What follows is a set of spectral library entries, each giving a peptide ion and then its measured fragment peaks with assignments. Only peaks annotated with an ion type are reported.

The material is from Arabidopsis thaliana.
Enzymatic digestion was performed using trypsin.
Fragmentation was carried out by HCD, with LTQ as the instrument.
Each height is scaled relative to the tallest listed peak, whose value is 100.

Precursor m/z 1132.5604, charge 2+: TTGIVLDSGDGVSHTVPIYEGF
120.0810   12 <immonium F>,
136.0756   21 <immonium Y>,
143.1178   16 <internal-GI-CO>,
157.0973   4 <internal-GV>,
166.0862   27 <y1>,
171.1128   8 <internal-GI>,
175.1074   10 <a2>,
183.1491   35 <internal-PI-CO>,
185.0921   11 <b2-H2O>,
185.1646   5 <internal-IV-CO>,
201.1232   6 <internal-TV>,
203.1027   23 <b2>,
211.1440   46 <internal-PI>,
213.1604   6 <internal-IV>,
223.1075   17 <y2>,
242.1132   56 <b3-H2O>,
260.1238   61 <b3>,
265.1179   31 <internal-YE-CO>,
270.1807   17 <internal-GIV>,
272.1597   15 <internal-TGI>,
277.1546   4 <internal-IY>,
293.1128   82 <internal-YE>,
334.1390   13 <y3-H2O>,
345.2129   74 <a4>,
350.1344   20 <internal-YEG>,
352.1505   10 <y3>,
355.1968   18 <b4-H2O>,
371.2288   10 <internal-TGIV>,
373.2080   65 <b4>,
425.2139   6 <internal-VSHT>,
441.2743   4 <internal-IVLD>,
444.2813   18 <a5>,
454.2657   33 <b5-H2O>,
472.2765   41 <b5>,
497.2021   10 <y4-H2O>,
503.2500   44 <internal-PIYE>,
515.2128   35 <y4>,
557.3657   7 <a6>,
560.2708   12 <internal-PIYEG>,
567.3513   14 <b6-H2O>,
585.3603   9 <b6>,
700.3887   6 <b7>,
707.3395   6 <y6-H2O>,
725.3497   100 <y6>,
824.4133   5 <y7>,
840.3864   13 <y16++>,
1149.5536   14 <y10>,
1305.6469   7 <y12>,
1339.6488   6 <b14>,
1422.6791   8 <b15-H2O>,
1440.6951   14 <b15>,
1477.7019   7 <y14>,
1511.7673   4 <a16>,
1521.7559   20 <b16-H2O>,
1539.7644   30 <b16>,
1564.7284   9 <y15>,
1679.7545   14 <y16>,
1749.9091   9 <b18>,
1792.8475   12 <y17>,
1891.9153   6 <y18>
Reliability: 0.99

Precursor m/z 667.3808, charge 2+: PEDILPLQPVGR
101.0713   7 <immonium Q>,
102.0553   3 <immonium E>,
175.1189   12 <y1>,
199.1082   17 <a2>,
227.1022   22 <b2>,
339.2014   5 <internal-PLQ>,
342.1291   67 <b3>,
411.2355   3 <y4-NH3>,
427.2177   27 <a4>,
455.2130   40 <b4>,
540.3021   16 <a5>,
556.3207   3 <y5>,
568.2968   9 <b5>,
766.4558   100 <y7>,
879.5398   22 <y8>,
992.6284   6 <y9>,
1107.6487   14 <y10>,
1236.6946   5 <y11>
Reliability: 0.99